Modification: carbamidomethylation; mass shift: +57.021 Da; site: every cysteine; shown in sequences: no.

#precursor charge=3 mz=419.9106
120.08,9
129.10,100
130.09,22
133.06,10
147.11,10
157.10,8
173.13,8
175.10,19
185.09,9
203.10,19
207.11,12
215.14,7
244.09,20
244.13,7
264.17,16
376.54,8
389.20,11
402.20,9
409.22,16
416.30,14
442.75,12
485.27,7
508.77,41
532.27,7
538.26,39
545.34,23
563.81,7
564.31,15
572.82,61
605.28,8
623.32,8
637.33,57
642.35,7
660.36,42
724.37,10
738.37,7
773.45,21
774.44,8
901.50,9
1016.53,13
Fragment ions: y1 +K (147.11) | y3 +LR (416.30) | y4 +E (545.34) | y5 +D (660.36) | y6 +L (773.45) | y7 +Q (901.50) | y8 +D (1016.53) | y8^2 (508.77) | y9^2 +K (572.82) | b4 (485.27) | y1-H2O (129.10) | y1-NH3 (130.09) | y4-H2O^2 (264.17) | y5-H2O (642.35) | y7-NH3^2 (442.75) | y9-H2O^2 (563.81) | y9-NH3^2 (564.31) | internal DQ (244.09) | internal KD (244.13)
Shortlist:
1. IKDQLDELRK | 99%
Modifications: none
Elemental formula: C54H96N16O18
Calculated mass: 1256.7089 Da
Precursor error: +0.9 ppm
Intensity explained: 61%
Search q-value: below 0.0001
Organism: Caenorhabditis elegans
Measured neutral mass: 1256.710 Da

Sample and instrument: Sampled organism(s): Caenorhabditis elegans. Sample conditions: material: embryos; treatment: heat stress (26 °C); extract: GFP-Trap immunoprecipitation. Peptides were generated by digestion with trypsin. Acquired on Orbitrap Exploris 480 with HCD.